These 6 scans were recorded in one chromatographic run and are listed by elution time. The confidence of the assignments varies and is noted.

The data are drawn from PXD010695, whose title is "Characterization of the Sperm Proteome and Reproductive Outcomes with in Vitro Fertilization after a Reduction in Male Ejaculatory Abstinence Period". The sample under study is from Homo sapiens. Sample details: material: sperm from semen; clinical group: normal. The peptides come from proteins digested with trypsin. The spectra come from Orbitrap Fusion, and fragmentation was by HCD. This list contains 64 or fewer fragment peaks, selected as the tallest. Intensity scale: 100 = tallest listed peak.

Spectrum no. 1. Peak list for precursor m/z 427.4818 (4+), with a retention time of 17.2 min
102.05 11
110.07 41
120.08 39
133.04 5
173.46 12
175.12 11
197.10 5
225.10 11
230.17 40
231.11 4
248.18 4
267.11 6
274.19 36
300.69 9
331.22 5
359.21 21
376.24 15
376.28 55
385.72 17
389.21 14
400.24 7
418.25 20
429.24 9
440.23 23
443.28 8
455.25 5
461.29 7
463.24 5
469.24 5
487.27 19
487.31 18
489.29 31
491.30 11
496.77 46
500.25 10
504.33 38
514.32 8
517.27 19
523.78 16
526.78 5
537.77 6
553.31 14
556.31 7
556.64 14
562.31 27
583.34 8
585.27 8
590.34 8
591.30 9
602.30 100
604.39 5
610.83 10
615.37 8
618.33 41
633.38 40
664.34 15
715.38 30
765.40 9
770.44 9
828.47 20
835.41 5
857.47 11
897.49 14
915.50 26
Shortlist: unassigned

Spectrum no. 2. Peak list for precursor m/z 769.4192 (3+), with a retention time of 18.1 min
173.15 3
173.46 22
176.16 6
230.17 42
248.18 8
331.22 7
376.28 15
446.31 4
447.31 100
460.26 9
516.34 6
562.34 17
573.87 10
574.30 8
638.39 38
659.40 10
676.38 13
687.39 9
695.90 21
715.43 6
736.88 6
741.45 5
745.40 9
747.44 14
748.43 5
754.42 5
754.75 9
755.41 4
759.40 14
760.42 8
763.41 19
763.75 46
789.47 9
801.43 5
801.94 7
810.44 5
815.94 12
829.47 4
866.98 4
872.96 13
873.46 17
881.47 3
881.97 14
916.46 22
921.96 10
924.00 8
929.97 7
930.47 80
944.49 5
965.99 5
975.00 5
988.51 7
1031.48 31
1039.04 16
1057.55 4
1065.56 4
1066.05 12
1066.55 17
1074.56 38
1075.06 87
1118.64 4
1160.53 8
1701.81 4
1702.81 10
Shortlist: {"(tmt)-TENLNDDEK(tmt)LNN(deam)AK(tmt)": 0.99}
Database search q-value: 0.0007 | Residues the ladder does not order: none
Ions assigned:
m/z 230.17: intact tag
m/z 331.22: b1
m/z 376.28: y1
m/z 447.31: y2
m/z 460.26: b2
m/z 562.34: y3
m/z 573.87: y6++
m/z 574.30: b3
m/z 638.39: y7++
m/z 659.40: a4
m/z 676.38: y4
m/z 687.39: b4
m/z 695.90: y8++
m/z 759.40: b9++
m/z 763.41: precursor-H2O+++
m/z 763.75: precursor-NH3+++
m/z 789.47: y5
m/z 801.43: b5
m/z 810.44: y10++
m/z 815.94: b10++
m/z 866.98: y11++
m/z 872.96: b11++
m/z 873.46: b11++ isotope
m/z 916.46: b6
m/z 921.96: b12-NH3++
m/z 924.00: y12++
m/z 930.47: b12++
m/z 965.99: b13++
m/z 988.51: y13++
m/z 1031.48: b7
m/z 1160.53: b8

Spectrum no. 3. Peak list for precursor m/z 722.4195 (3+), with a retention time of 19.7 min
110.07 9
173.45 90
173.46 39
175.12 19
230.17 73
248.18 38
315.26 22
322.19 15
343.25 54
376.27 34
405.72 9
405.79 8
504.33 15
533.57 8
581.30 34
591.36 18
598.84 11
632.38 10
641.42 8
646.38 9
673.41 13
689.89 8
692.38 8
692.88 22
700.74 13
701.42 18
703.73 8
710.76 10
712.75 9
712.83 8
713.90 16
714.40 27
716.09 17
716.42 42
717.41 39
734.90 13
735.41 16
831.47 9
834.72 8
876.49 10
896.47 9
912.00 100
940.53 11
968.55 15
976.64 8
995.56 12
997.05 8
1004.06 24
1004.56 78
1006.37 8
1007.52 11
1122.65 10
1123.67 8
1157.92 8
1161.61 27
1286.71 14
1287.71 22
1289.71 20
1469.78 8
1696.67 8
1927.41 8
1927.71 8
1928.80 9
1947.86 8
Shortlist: {"(tmt)-LPSR(me)PPLPGSGGSQSGAK(tmt)": 0.35}
Ions assigned:
m/z 230.17: intact tag
m/z 315.26: a1
m/z 343.25: b1
m/z 376.27: y1
m/z 504.33: y3
m/z 581.30: y11++
m/z 591.36: y4
m/z 701.42: y5-H2O
m/z 716.42: precursor-H2O+++
m/z 734.90: y14++
m/z 735.41: y14++ isotope
m/z 831.47: b15++
m/z 912.00: y17++
m/z 1007.52: y9
m/z 1161.61: y11

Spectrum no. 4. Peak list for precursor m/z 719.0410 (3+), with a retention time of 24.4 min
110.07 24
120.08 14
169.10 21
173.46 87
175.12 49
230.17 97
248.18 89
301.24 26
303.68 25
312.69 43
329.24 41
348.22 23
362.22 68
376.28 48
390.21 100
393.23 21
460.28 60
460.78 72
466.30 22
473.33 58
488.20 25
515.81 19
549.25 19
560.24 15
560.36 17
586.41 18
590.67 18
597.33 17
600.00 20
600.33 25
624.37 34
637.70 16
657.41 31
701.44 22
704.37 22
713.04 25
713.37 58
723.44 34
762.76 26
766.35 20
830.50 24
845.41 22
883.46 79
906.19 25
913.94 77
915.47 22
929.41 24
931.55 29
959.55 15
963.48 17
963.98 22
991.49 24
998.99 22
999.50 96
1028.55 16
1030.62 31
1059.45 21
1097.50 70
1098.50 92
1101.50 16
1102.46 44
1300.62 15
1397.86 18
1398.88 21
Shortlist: no peptide assigned

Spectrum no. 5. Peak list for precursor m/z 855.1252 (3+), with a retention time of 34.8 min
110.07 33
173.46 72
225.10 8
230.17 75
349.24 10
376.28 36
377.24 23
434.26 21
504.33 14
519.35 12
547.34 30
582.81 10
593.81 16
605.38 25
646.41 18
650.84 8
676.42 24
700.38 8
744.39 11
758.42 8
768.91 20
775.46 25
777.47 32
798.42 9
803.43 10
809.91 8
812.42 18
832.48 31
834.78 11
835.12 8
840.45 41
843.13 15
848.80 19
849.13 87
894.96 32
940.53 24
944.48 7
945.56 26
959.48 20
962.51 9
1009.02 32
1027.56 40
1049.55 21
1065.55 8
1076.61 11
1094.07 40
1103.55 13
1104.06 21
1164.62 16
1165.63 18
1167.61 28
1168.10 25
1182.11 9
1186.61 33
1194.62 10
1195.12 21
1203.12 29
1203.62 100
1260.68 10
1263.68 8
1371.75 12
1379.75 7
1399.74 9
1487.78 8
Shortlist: none found

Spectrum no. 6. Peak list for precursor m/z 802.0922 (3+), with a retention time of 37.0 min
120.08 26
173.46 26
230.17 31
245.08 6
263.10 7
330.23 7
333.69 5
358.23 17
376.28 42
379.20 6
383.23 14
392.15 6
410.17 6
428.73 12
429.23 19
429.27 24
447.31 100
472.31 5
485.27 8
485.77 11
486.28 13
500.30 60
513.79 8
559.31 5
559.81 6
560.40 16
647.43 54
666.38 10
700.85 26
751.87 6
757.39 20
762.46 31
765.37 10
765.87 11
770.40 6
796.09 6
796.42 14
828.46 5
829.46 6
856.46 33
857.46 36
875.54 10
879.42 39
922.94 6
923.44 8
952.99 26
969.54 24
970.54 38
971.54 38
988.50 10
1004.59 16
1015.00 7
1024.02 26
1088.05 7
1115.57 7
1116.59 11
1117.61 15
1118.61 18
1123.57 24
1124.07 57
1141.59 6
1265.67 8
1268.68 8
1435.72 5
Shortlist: {"(tmt)-QAAPC(cam)VLFFDELDSIAK(tmt) + a sodium ion in place of a proton (+21.982 Da) (site open)": 0.90}
Ions assigned:
m/z 120.08: immonium F
m/z 230.17: intact tag
m/z 263.10: int FD
m/z 330.23: a1
m/z 358.23: b1
m/z 376.28: y1
m/z 410.17: int FFD
m/z 429.23: int LDSI
m/z 429.27: b2
m/z 447.31: y2
m/z 472.31: a3
m/z 500.30: b3
m/z 513.79: y7++
m/z 560.40: y3
m/z 647.43: y4
m/z 757.39: b5
m/z 762.46: y5
m/z 796.09: precursor-H2O+++
m/z 796.42: precursor-NH3+++
m/z 828.46: a6
m/z 829.46: a6 isotope
m/z 856.46: b6
m/z 857.46: b6 isotope
m/z 875.54: y6
m/z 952.99: y14++
m/z 969.54: b7
m/z 988.50: y15++
m/z 1024.02: y16++
m/z 1141.59: y8
m/z 1435.72: y10